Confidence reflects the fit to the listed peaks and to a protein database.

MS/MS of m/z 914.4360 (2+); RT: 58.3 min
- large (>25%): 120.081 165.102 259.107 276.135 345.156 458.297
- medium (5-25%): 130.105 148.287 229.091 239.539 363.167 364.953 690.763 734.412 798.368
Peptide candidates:
#1 FQSLSSEDAEFEPTLK, fairly confident, 90%
Mods: none | Chemical formula: C81H122N18O30 | Matched intensity: 72% | Cleavages seen: 4 of 15 | Species: Aspergillus fumigatus | Observed mass: 1826.857 Da
What each peak is: imm. F (120.08); b2-NH3 (259.11); b2 (276.14); b3-H2O (345.16); b3 (363.17); y4 (458.30); y6 (734.41)

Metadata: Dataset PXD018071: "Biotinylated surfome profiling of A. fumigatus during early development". Sample source (organism): Aspergillus fumigatus CEA10. Recorded for this sample: strain: CEA10; extract: SDS buffer extract. The proteins were cleaved with trypsin. The mass spectrometer used for acquisition was Q Exactive HF.